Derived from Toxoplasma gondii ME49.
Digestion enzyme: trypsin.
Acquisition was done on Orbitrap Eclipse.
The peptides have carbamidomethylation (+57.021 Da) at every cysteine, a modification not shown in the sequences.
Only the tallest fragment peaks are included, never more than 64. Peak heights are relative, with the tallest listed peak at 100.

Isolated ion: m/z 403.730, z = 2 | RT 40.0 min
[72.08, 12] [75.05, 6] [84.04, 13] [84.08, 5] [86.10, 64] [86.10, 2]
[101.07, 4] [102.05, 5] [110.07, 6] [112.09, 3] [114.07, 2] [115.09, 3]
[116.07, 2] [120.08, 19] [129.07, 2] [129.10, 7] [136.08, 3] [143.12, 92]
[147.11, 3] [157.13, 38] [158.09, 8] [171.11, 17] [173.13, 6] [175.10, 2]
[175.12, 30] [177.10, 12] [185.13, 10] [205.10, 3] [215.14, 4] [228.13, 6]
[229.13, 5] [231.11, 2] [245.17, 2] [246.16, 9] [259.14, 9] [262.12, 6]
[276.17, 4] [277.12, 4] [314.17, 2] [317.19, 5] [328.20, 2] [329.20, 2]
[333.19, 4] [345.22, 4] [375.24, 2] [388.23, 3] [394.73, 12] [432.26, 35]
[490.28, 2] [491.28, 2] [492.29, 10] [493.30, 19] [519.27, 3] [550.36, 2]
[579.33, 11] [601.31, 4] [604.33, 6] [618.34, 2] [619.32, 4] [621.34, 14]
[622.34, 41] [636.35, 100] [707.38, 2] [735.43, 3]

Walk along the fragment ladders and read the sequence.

The precursor's neutral mass is 805.445 Da, given m/z 403.730 and charge 2+.

From a start of water plus a proton (19.018), the y ions read from the C-terminal end:
y1 175.12: +156.10 = R
y2 276.17: +101.05 = T
y3 375.24: +99.07 = V
y4 432.26: +57.02 = G
y5 579.33: +147.07 = F
y6 636.35: +57.02 = G
The last y ion falls 170.10 short of MH+, which corresponds to possibly A + V, or G + L/I (order not shown)

With a proton (1.007) as the starting point, the b ladder from the N-terminus reads:
b2 171.11: +170.10 = possibly A + V, or G + L/I (order not shown)
b3 228.13: +57.02 = G

The steps fix <170.10>GFGVTR, where a mass stands for residues that they leave open.

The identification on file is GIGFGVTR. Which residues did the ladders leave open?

170.10 Da is GI, whose residues add up to 170.106.
Total: 805.445 Da calculated, 805.445 Da from the precursor.

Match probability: 99%
Labelled peaks: 72.08: immonium V, 86.10: immonium L/I, 112.09: immonium R-NH3, 120.08: immonium F, 143.12: a2, 158.09: y1-NH3, 171.11: b2, 175.12: y1, 177.10: int GF-CO, 205.10: int GF, 228.13: b3, 259.14: y2-NH3, 262.12: int GFG, 276.17: y2, 375.24: y3, 394.73: p-H2O++, 432.26: y4, 579.33: y5, 618.34: y6-H2O, 619.32: y6-NH3, 636.35: y6